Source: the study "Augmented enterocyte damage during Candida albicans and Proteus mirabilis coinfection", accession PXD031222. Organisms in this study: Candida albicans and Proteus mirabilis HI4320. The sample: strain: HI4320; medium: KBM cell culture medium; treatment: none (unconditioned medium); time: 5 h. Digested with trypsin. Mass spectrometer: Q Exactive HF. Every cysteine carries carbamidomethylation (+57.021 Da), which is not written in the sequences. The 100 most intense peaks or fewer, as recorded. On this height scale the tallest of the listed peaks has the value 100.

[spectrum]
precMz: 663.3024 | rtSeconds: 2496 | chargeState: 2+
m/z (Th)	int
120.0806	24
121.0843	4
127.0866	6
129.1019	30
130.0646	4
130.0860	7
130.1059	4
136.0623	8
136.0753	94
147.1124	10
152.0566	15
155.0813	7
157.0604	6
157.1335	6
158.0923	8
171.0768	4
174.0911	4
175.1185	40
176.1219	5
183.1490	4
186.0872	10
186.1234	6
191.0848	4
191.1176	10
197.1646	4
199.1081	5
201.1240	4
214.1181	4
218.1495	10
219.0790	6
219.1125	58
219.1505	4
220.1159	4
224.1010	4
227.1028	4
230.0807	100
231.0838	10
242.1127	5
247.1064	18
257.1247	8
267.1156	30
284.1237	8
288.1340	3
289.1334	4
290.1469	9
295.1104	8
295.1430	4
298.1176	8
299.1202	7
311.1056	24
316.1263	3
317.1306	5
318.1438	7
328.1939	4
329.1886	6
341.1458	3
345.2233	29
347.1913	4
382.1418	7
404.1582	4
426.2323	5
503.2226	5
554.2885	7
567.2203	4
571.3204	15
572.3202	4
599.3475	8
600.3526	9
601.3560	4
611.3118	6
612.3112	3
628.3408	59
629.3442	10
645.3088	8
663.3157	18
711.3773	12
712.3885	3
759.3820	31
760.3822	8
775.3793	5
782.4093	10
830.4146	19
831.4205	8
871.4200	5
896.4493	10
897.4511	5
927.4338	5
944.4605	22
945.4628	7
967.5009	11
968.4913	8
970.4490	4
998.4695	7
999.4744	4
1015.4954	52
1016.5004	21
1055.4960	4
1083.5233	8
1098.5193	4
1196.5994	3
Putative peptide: YM[Oxidation]ANAMGPEGIR
Estimated probability: 0.99
Molecular formula: C55H88N16O18S2
Precursor mass error: -0.1 ppm
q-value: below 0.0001
Protein: Enoyl-[acyl-carrier-protein] reductase [NADH] (fabI, B4EWL3)
Position in protein: 172-183
Organism: Proteus mirabilis
Residues the ladder does not order: Y1-M2, P8-E9, G10-I11
Matched peaks: 136.08 [Imm-Y], 158.09 [y1-NH3], 175.12 [y1], 176.12 [y1 13C], 247.11 [b2-CH4SO], 257.12 [int ANA], 284.12 [int GPE], 311.11 [b2], 318.14 [b3-CH4SO], 328.19 [y3-NH3], 341.15 [int GPEG], 345.22 [y3], 382.14 [b3], 404.16 [int M[Oxidation]ANA], 503.22 [b5-CH4SO], 554.29 [y5-NH3], 567.22 [b5], 571.32 [y5], 572.32 [y5 13C], 611.31 [y6-NH3], 612.31 [y6-NH3 13C], 628.34 [y6], 629.34 [y6 13C], 759.38 [y7], 760.38 [y7 13C], 830.41 [y8], 831.42 [y8 13C], 927.43 [y9-NH3], 944.46 [y9], 945.46 [y9 13C], 998.47 [y10-NH3], 999.47 [y10-NH3 13C], 1015.50 [y10], 1016.50 [y10 13C]